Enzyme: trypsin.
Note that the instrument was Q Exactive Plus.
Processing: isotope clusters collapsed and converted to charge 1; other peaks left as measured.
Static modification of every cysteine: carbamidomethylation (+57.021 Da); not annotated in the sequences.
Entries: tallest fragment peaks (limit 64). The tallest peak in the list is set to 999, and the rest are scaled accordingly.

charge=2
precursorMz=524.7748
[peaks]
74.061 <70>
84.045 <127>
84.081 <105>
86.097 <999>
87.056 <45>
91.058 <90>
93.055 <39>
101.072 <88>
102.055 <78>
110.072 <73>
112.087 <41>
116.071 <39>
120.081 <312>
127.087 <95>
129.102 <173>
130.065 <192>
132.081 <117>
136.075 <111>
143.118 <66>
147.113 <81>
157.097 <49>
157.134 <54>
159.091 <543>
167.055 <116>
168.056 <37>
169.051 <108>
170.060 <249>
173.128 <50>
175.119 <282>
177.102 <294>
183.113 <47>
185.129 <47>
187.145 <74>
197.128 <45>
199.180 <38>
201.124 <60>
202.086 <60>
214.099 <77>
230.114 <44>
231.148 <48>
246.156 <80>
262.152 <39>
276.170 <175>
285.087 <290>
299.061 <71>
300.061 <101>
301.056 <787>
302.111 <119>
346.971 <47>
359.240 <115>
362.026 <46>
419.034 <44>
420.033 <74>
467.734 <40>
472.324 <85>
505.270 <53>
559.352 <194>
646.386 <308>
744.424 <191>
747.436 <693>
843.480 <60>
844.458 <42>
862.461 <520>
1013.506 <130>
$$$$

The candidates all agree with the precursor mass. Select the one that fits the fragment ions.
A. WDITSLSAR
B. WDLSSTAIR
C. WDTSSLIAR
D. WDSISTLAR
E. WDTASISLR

C
Matched fragment ions of the b and y series: 5 for A, 5 for B, 9 for C, 6 for D and 5 for E.

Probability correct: 0.99
Assignments: 175.119 y1, 246.156 y2, 359.240 y3, 472.324 y4, 559.352 y5, 646.386 y6, 747.436 y7, 862.461 y8, 302.111 b2, 844.458 y8-H2O, 157.134 int IA-CO, 173.128 int SL-CO, 183.113 int SL-H2O, 185.129 int IA, 201.124 int SL, 74.061 T immonium, 86.097 L/I immonium, 112.087 R-NH3 immonium, 159.091 W immonium